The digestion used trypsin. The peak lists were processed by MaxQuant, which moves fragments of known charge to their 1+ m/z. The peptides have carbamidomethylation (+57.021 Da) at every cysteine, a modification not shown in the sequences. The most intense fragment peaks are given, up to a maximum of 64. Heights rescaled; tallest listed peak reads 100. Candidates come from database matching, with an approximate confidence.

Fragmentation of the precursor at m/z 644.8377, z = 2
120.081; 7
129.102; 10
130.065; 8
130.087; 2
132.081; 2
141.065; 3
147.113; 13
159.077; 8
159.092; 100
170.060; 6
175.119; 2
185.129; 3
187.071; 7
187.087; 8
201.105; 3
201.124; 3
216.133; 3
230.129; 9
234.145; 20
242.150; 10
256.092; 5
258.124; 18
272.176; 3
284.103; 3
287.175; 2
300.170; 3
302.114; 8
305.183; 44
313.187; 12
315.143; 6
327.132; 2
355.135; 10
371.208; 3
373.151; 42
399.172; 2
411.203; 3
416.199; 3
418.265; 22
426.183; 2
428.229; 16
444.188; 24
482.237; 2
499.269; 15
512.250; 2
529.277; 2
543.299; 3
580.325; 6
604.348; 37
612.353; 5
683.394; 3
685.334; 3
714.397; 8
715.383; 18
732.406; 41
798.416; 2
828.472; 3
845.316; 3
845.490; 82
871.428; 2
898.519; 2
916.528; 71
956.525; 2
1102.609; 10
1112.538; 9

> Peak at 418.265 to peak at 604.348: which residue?
The match is tryptophan (W): gap 186.083, residue mass 186.079.

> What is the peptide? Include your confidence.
{"ADWALQWIASK": 0.99}

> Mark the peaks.
129.102,y1-18
130.087,y1-17
147.113,y1
159.077,a2
159.092,immonium W
185.129,internal AL
187.071,b2
216.133,y2-18
230.129,internal WA-28
234.145,y2
242.150,internal LQ
258.124,internal WA
272.176,internal WI-28
287.175,y3-18
300.170,internal WI
302.114,internal DW
305.183,y3
313.187,internal ALQ
371.208,internal WAL
373.151,b3
418.265,y4
426.183,b4-18
428.229,internal LQW
444.188,b4
499.269,internal WALQ
543.299,y9-17(2+)
604.348,y5
685.334,b6
714.397,y6-18
715.383,y6-17
732.406,y6
828.472,y7-17
845.490,y7
898.519,y8-18
916.528,y8
1102.609,y9

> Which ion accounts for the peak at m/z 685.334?
The peak at m/z 685.334 is assigned to b6, which represents the first 6 residues (ADWALQ), charge 1+.

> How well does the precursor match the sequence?
Referenced to the computed m/z of 644.8379, the error is -0.3 ppm.